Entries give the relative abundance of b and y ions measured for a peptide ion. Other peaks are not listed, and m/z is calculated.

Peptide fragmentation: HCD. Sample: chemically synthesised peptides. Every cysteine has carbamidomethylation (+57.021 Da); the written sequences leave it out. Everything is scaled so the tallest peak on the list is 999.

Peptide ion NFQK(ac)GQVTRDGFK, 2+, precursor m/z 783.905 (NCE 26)
1) [147.113,250] y1
2) [262.119,220] b2
3) [294.181,80] y2
4) [351.203,639] y3
5) [390.177,310] b3
6) [560.283,260] b4
7) [622.331,110] y5
8) [637.318,110] b11^2
9) [653.349,669] y11^2
10) [710.852,80] b12^2
11) [723.378,320] y6
12) [726.883,639] y12^2
13) [745.363,80] b6
14) [822.447,250] y7
15) [950.505,100] y8
16) [1007.527,999] y9
17) [1177.632,709] y10
18) [1216.607,659] b10
19) [1305.691,340] y11
20) [1420.697,220] b12

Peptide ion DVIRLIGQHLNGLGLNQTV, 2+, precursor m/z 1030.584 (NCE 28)
1) [347.193,77] y3
2) [461.235,77] y4
3) [597.372,77] b5
4) [631.341,154] y6
5) [658.875,154] b12^2
6) [710.456,384] b6
7) [715.417,154] b13^2
8) [743.928,461] b14^2
9) [744.425,230] y7
10) [767.477,77] b7
11) [800.470,307] b15^2
12) [801.446,154] y8
13) [857.492,538] b16^2
14) [866.995,77] y16^2
15) [895.536,384] b8
16) [915.489,154] y9
17) [921.521,999] b17^2
18) [972.045,538] b18^2
19) [1032.595,307] b9
20) [1145.679,307] b10
21) [1165.632,154] y11
22) [1259.722,230] b11
23) [1350.712,154] y13
24) [1429.827,154] b13

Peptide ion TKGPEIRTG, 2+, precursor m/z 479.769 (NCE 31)
1) [230.150,130] b2
2) [287.171,30] b3
3) [336.687,20] y6^2
4) [429.246,100] y8^2
5) [446.272,100] y4
6) [575.315,30] y5
7) [672.367,190] y6
8) [729.389,999] y7

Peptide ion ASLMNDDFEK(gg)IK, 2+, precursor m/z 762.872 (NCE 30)
1) [147.113,200] y1
2) [159.076,80] b2
3) [260.197,150] y2
4) [272.160,260] b3
5) [403.201,60] b4
6) [502.335,190] y3
7) [517.244,30] b5
8) [561.775,60] y8^2
9) [627.295,220] y9^2
10) [631.377,170] y4
11) [683.837,130] y10^2
12) [727.353,50] y11^2
13) [778.446,230] y5
14) [893.473,310] y6
15) [1008.500,450] y7
16) [1122.543,999] y8
17) [1253.583,470] y9
18) [1265.547,40] b10
19) [1366.667,50] y10